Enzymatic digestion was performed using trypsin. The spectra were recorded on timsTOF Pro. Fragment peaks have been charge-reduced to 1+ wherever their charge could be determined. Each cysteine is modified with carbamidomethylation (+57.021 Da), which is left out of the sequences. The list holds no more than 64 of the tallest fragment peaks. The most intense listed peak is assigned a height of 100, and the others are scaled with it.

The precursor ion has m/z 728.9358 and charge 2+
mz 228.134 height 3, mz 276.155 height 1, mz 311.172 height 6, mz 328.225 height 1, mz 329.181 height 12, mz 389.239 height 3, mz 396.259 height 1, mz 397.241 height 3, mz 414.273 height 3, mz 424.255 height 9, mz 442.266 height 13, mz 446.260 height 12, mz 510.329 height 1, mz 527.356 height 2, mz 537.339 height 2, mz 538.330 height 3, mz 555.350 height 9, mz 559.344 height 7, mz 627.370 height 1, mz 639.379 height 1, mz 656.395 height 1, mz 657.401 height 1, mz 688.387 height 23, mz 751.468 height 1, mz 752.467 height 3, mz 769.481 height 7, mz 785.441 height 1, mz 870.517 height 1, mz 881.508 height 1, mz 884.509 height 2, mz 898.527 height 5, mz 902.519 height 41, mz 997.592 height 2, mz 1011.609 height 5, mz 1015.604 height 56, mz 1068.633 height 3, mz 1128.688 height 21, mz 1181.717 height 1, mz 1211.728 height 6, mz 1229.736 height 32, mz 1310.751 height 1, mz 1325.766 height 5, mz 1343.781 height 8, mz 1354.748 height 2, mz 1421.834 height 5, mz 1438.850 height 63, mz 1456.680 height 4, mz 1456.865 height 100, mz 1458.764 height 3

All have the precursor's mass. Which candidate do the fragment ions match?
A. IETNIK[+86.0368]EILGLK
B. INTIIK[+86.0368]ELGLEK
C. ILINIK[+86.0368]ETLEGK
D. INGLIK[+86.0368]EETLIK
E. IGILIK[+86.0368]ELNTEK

B

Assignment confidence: 90%
Peak identities:
* 276.155 = y2
* 389.239 = y3
* 446.260 = y4
* 559.344 = y5
* 688.387 = y6
* 902.519 = y7
* 1015.604 = y8
* 1128.688 = y9
* 1229.736 = y10
* 1343.781 = y11
* 228.134 = b2
* 329.181 = b3
* 442.266 = b4
* 555.350 = b5
* 769.481 = b6
* 898.527 = b7
* 1011.609 = b8
* 1068.633 = b9
* 1181.717 = b10
* 1310.751 = b11
* 884.509 = y7-18
* 997.592 = y8-18
* 1211.728 = y10-18
* 1325.766 = y11-18
* 311.172 = b3-18
* 424.255 = b4-18
* 537.339 = b5-18
* 751.468 = b6-18
* 414.273 = a4
* 527.356 = a5
* 1456.865 = precursor
* 328.225 = int IK[+86.0368]